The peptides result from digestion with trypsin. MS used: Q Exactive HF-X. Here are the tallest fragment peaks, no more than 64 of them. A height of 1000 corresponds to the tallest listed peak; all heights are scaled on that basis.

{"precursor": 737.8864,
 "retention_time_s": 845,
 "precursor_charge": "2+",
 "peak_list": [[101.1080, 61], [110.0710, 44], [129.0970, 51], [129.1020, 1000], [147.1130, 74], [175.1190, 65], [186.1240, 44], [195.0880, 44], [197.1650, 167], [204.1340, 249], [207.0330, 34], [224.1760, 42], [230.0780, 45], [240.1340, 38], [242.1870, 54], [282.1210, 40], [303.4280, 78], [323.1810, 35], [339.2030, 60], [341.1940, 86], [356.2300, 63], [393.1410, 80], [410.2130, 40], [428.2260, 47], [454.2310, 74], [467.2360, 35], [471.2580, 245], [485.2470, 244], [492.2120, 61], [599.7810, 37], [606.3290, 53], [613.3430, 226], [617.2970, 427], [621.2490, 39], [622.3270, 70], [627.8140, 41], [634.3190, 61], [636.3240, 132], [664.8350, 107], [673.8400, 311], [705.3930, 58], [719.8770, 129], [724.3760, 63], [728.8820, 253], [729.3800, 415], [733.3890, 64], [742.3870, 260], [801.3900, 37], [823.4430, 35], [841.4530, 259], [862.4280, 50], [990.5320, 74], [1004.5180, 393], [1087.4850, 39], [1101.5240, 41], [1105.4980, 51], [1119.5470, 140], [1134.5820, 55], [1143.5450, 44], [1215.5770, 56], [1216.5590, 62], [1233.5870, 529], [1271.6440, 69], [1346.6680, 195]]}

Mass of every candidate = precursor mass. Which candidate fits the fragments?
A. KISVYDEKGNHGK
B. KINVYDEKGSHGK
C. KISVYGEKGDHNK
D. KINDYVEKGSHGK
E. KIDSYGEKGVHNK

(D)
Series b and y, matched ions: 12 for A, 21 for B, 7 for C, 25 for D and 7 for E.

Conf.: 99%
Assignments:
147.1130,y1
204.1340,y2
341.1940,y3
428.2260,y4
485.2470,y5
613.3430,y6
742.3870,y7
841.4530,y8
1004.5180,y9
1119.5470,y10
1233.5870,y11
617.2970,y11²⁺
1346.6680,y12
673.8400,y12²⁺
242.1870,b2
356.2300,b3
471.2580,b4
634.3190,b5
733.3890,b6
862.4280,b7
990.5320,b8
1134.5820,b10
1271.6440,b11
636.3240,b11²⁺
664.8350,b12²⁺
129.1020,y1-H2O
186.1240,y2-H2O
323.1810,y3-H2O
410.2130,y4-H2O
467.2360,y5-H2O
724.3760,y7-H2O
823.4430,y8-H2O
1215.5770,y11-H2O
1216.5590,y11-NH3
224.1760,b2-H2O
339.2030,b3-NH3
454.2310,b4-NH3
627.8140,b11-NH3²⁺
101.1080,a1
606.3290,a5
705.3930,a6
728.8820,precursor-H2O²⁺
729.3800,precursor-NH3²⁺
195.0880,internal HG
230.0780,internal ND
282.1210,internal GSH
393.1410,internal NDY
492.2120,internal NDYV
110.0710,Imm-H